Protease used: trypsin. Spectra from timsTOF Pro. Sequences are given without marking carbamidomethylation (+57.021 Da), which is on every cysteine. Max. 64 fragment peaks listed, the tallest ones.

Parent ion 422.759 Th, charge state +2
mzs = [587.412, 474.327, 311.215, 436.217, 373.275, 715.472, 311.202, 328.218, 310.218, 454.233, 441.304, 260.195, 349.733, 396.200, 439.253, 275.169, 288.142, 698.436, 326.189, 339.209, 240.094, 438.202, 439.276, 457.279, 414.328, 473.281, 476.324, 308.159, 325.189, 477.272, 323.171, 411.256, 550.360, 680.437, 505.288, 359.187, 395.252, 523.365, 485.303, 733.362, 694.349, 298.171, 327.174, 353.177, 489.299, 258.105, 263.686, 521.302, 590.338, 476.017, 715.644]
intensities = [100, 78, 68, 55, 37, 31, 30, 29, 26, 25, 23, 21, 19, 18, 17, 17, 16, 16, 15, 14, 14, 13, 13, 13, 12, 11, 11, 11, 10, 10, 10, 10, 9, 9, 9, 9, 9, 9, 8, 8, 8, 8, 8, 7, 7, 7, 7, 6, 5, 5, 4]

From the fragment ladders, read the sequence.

Precursor m/z 422.759, charge 2+, neutral mass 843.503 Da.

The y ladder begins at 19.018 (water plus a proton) and is read from the C-terminus:
y2 260.195: +241.177 = a gap, perhaps K + L/I
y3 373.275: +113.080 = L/I
y4 474.327: +101.052 = T
y5 587.412: +113.085 = L/I
y6 715.472: +128.060 = Q
End of the y ladder to MH+: 129.04 = E

Combined: EQLTL(241.177 Da). These steps give only the mass of each gap. Leu and Ile weigh the same, so both are written L.

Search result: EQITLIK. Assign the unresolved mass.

241.177 Da is IK, whose residues add up to 241.179.
Peptide mass: 843.507 Da (calculated).

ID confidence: secure, 99%
What each peak is: 240.09 (b2-H2O+), 258.11 (b2+), 260.20 (y2+), 353.18 (b3-H2O+), 373.28 (y3+), 441.30 (int ITLI), 454.23 (b4-H2O+), 474.33 (y4+), 587.41 (y5+), 698.44 (y6-NH3+), 715.47 (y6+)